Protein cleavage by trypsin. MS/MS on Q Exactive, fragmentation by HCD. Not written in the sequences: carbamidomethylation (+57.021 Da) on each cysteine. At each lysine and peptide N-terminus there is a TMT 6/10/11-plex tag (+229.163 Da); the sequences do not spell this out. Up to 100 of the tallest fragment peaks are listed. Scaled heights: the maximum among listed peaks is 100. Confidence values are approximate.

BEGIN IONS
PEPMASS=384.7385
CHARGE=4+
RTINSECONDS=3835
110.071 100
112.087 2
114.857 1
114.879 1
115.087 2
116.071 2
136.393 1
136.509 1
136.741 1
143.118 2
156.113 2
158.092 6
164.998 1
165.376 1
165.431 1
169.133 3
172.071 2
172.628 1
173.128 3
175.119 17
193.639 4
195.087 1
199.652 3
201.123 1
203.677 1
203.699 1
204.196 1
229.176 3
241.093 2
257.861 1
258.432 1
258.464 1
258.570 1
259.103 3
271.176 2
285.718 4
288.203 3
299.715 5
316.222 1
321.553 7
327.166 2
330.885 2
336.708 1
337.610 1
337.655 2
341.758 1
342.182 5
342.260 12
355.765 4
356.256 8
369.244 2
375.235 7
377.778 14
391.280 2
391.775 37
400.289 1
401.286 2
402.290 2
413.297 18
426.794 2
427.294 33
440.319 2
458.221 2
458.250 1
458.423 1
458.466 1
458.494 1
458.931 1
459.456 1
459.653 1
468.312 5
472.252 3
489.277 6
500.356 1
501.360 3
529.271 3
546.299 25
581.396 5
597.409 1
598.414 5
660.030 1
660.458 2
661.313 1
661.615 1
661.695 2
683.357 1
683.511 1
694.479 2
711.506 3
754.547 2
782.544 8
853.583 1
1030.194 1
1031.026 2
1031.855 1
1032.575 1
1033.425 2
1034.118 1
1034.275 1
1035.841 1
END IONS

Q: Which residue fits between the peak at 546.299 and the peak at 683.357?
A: Peak-to-peak difference 137.058; matches histidine (H), residue mass 137.059.

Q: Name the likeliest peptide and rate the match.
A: RVLIAAHGNSLR
Chance of being right: 99%

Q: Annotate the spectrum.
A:
H immonium 110.071
R-NH3 immonium 112.087
y1-NH3 158.092
internal-GN 172.071
internal-SL-CO 173.128
y1 175.119
b1++ 193.639
internal-HG 195.087
internal-SL 201.123
internal-GNS-H2O 241.093
internal-GNS 259.103
y2-NH3 271.176
y2 288.203
b3++ 299.715
b7+++ 330.885
y6++ 342.182
b4++ 356.256
y3 375.235
b5++ 391.775
b6++ 427.294
b2-NH3 468.312
y4-NH3 472.252
y4 489.277
y5-NH3 529.271
y5 546.299
b3-NH3 581.396
y6 683.357
a4 683.511
b4-NH3 694.479
b4 711.506
a5 754.547
b5 782.544
b6 853.583

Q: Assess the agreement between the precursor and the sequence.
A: The m/z should be 384.7387 in theory, so the error is -0.6 ppm.